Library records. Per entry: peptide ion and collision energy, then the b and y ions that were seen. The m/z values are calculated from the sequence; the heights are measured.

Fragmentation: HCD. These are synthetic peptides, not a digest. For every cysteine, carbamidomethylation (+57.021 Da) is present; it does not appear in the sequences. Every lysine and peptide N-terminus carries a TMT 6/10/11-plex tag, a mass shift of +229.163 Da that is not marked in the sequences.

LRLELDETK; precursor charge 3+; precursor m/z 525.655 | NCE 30
239.165:20 y2++ / 250.181:50 b2++ / 306.723:10 b3++ / 343.254:40 b1 /
371.245:180 b4++ / 376.276:190 y1 / 427.787:40 b5++ / 477.323:230 y2 /
485.300:1000 b6++ / 549.821:150 b7++ / 600.345:30 b8++ / 606.366:450 y3 /
721.393:130 y4 / 741.482:10 b4 / 834.477:80 y5 / 963.520:10 y6 /
969.593:40 b6 / 1076.604:20 y7 / 1098.636:20 b7

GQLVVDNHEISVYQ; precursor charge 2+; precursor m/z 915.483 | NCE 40
147.076:110 y1 / 287.192:70 b1 / 310.140:110 y2 / 415.250:260 b2 /
438.217:30 y7++ / 528.334:550 b3 / 546.804:450 b8++ / 611.325:450 b9++ /
627.403:740 b4 / 667.867:20 b10++ / 711.383:30 b11++ / 726.471:300 b5 /
841.498:760 b6 / 955.541:1000 b7 / 1092.600:40 b8 / 1221.642:10 b9

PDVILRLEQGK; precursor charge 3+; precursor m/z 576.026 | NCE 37
376.276:125 y1 / 433.297:375 y2 / 442.250:625 b2 / 462.297:250 b6++ /
541.318:250 b3 / 561.356:625 y3 / 583.361:250 b8++ / 642.914:1000 y9++ /
654.402:500 b4 / 690.398:250 y4 / 700.427:125 y10++ / 767.486:125 b5 /
803.482:250 y5

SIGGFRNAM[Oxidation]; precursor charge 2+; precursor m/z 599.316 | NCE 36
166.053:330 y1 / 237.090:210 y2 / 254.121:90 y4++ / 317.202:630 b1 /
351.133:60 y3 / 424.253:1000 b6++ / 430.286:380 b2 / 481.274:770 b7++ /
487.308:260 b3 / 516.793:610 b8++ / 544.329:580 b4 / 691.398:550 b5 /
768.346:240 y7 / 881.430:110 y8

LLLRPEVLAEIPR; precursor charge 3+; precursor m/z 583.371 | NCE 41
175.119:674 y1 / 272.172:587 y2 / 343.254:489 b1 / 363.265:359 b4++ /
385.256:652 y3 / 411.792:22 b5++ / 456.338:761 b2 / 476.313:391 b6++ /
512.295:22 y9++ / 514.298:163 y4 / 525.847:196 b7++ / 569.422:337 b3 /
582.389:370 b8++ / 585.336:435 y5 / 590.346:33 y10++ / 617.908:565 b9++ /
646.888:54 y11++ / 682.429:1000 b10++ / 698.420:402 y6 / 703.430:120 y12++ /
738.971:76 b11++ / 787.498:43 b12++ / 797.488:587 y7 / 926.531:87 y8 /
951.619:22 b6 / 1023.583:522 y9 / 1050.687:22 b7 / 1234.808:33 b9 /
1363.851:98 b10

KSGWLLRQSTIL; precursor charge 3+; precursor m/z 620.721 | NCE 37
132.102:339 y1 / 245.186:237 y2 / 294.218:254 b1++ / 337.734:119 b2++ /
366.244:339 b3++ / 459.284:542 b4++ / 515.826:1000 b5++ / 572.368:712 b6++ /
587.428:85 b1 / 650.419:305 b7++ / 714.448:51 b8++ / 717.425:186 y6 /
757.964:119 b9++ / 808.488:559 b10++ / 830.509:322 y7 / 865.030:102 b11++ /
917.561:51 b4 / 943.594:169 y8 / 1129.673:68 y9 / 1186.694:85 y10 /
1273.726:203 y11

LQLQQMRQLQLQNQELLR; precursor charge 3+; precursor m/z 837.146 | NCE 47
175.119:1000 y1 / 288.203:130 y2 / 343.254:670 b1 / 401.287:240 y3 /
471.313:920 b2 / 530.330:70 y4 / 564.331:130 b7++ / 584.397:450 b3 /
628.361:120 b8++ / 658.388:70 y5 / 684.903:150 b9++ / 712.456:420 b4 /
748.932:360 b10++ / 772.431:80 y6 / 805.474:60 b11++ / 840.514:230 b5 /
900.490:90 y7 / 926.525:70 b13++ / 971.555:120 b6 / 1013.574:100 y8 /
1141.632:60 y9 / 1254.716:60 y10

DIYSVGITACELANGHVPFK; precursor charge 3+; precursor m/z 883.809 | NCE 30
345.197:67 b1 / 376.276:133 y1 / 428.766:17 y5++ / 457.276:17 y6++ /
458.281:50 b2 / 514.298:50 y7++ / 523.344:50 y2 / 549.817:33 y8++ /
606.359:17 y9++ / 620.397:1000 y3 / 708.377:50 b4 / 719.465:133 y4 /
807.445:83 b5 / 856.524:50 y5 / 864.466:83 b6 / 913.546:50 y6 /
921.990:17 y15++ / 965.980:183 b16++ / 977.551:133 b7 / 1015.514:167 b17++ /
1027.589:33 y7 / 1078.598:50 b8 / 1098.626:33 y8 / 1149.635:33 b9 /
1309.666:17 b10 / 1438.708:33 b11 / 1551.793:17 b12

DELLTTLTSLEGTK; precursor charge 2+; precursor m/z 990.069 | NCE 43
345.197:440 b1 / 376.276:270 y1 / 474.240:1000 b2 / 477.323:110 y2 /
534.345:340 y3 / 587.324:690 b3 / 663.387:150 y4 / 700.408:370 b4 /
776.472:70 y5 / 801.456:180 b5 / 863.504:90 y6 / 902.503:120 b6 /
964.551:100 y7 / 1015.587:50 b7 / 1077.635:40 y8 / 1116.635:40 b8 /
1178.683:30 y9 / 1203.667:10 b9 / 1279.731:30 y10

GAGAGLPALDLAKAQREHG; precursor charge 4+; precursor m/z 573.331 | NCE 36
213.098:30 y2 / 287.192:10 b1 / 358.229:20 b2 / 415.250:60 b3 /
486.287:110 b4 / 489.614:20 y11+++ / 498.242:20 y4 / 513.293:10 y12+++ /
527.801:60 y7++ / 543.309:1000 b5 / 545.644:220 y13+++ / 563.320:160 y8++ /
619.862:270 y9++ / 626.300:20 y5 / 656.393:430 b6 / 677.375:300 y10++ /
697.338:40 y6 / 733.917:300 y11++ / 769.436:250 y12++ / 817.962:370 y13++ /
824.483:30 b8